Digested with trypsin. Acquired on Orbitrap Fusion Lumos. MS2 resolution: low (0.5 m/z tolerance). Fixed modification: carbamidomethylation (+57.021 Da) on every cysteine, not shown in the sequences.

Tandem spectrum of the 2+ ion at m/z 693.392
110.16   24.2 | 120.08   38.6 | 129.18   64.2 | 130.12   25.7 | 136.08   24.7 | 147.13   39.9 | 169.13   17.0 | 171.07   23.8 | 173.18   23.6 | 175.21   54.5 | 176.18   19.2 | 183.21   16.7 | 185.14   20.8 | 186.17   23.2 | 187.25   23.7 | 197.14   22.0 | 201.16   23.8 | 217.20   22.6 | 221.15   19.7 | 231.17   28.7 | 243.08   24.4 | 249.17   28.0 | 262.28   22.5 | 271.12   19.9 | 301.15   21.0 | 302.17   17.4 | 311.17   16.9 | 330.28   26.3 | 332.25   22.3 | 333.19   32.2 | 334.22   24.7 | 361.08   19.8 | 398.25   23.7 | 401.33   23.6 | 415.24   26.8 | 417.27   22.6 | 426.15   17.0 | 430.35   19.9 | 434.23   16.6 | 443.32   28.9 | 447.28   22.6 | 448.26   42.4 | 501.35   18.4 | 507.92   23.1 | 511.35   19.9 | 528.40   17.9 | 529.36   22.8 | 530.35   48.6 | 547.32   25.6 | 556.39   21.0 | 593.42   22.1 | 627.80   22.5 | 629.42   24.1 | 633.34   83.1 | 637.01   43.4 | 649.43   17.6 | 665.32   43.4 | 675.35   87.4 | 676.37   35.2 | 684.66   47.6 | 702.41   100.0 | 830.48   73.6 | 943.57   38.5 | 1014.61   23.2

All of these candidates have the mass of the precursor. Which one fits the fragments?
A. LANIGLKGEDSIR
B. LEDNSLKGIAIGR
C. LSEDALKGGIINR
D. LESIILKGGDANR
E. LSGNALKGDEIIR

Option E, LSGNALKGDEIIR. Counting the matched b and y ions gives 4 for A, 4 for B, 7 for C, 10 for D and 14 for E.

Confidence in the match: 0.99
Interpreted peaks: 175.21 is y1; 401.33 is y3; 530.35 is y4; 702.41 is y6; 830.48 is y7; 943.57 is y8; 1014.61 is y9; 507.92 is y9++; 593.42 is y11++; 637.01 is y12++; 201.16 is b2; 443.32 is b5; 556.39 is b6; 183.21 is b2-H2O; 426.15 is b5-NH3; 173.18 is a2; 415.24 is a5; 684.66 is precursor-H2O++